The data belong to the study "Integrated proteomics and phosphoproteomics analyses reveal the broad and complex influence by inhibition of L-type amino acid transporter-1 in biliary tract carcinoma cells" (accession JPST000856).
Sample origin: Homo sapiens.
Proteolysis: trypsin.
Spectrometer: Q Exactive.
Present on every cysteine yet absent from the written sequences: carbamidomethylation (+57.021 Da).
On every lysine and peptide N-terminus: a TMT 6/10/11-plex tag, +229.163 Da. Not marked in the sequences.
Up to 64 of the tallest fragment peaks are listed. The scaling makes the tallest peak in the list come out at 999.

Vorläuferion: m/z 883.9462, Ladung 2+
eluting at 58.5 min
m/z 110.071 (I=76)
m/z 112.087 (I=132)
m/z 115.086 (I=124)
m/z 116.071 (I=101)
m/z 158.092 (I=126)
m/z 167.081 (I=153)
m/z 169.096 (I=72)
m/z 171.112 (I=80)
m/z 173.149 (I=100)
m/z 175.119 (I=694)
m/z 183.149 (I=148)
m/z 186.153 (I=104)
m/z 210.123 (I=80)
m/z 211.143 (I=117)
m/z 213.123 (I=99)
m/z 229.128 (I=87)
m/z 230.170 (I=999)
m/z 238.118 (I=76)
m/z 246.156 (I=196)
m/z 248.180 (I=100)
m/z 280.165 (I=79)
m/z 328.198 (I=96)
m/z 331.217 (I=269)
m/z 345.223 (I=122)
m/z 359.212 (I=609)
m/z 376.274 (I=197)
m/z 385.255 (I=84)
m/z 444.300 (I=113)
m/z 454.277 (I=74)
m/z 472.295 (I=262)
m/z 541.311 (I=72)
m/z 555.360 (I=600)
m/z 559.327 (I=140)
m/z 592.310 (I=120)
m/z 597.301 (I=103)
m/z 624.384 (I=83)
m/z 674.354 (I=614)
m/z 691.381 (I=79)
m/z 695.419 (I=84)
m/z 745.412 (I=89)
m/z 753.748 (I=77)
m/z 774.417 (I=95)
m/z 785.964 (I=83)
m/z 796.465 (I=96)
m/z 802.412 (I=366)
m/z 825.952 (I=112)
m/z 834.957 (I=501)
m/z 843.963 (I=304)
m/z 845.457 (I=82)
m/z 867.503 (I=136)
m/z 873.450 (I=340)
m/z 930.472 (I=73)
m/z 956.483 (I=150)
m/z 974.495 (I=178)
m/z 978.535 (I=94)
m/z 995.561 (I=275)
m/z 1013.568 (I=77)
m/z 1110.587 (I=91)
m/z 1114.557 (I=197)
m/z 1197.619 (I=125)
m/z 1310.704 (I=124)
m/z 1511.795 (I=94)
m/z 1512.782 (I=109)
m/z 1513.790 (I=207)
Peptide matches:
1) ELSDQATAS[+79.9663]PIVAR (prob. 99%)
Mods: phosphorylation on S9 | Calculated mass: 1765.8814 Da | Protein match: WD repeat-containing protein 44 (WDR44, Q5JSH3) | Residues: 88-101 | Organism: Homo sapiens | Neutral mass: 1765.878 Da | Order not fixed by the main ion series: A8-S9, P10-I11
Fragment annotation: 230.170 [cleaved tag], 175.119 [y1], 674.354 [b4], 359.212 [b1], 555.360 [y5], 834.957 [prec-H3PO4²⁺], 802.412 [b5], 873.450 [b6], 995.561 [y10-H3PO4], 331.217 [a1], 472.295 [b2], 1114.557 [b9-H3PO4], 246.156 [y2], 974.495 [b7], 956.483 [b7-H2O], 183.149 [int(PI-CO)], 559.327 [b3], 867.503 [y9-H3PO4], 112.087 [Imm-R-NH3], 158.092 [y1-NH3], 1197.619 [y12-H3PO4], 1310.704 [y13-H3PO4], 345.223 [y3], 211.143 [int(PI)], 444.300 [a2], 796.465 [y8-H3PO4], 328.198 [y3-NH3], 774.417 [a5], 1110.587 [y11-H3PO4], 229.128 [y2-NH3], 695.419 [y7-H3PO4], 624.384 [y6-H3PO4], 845.457 [a6], 171.112 [int(VA)], 541.311 [b3-H2O]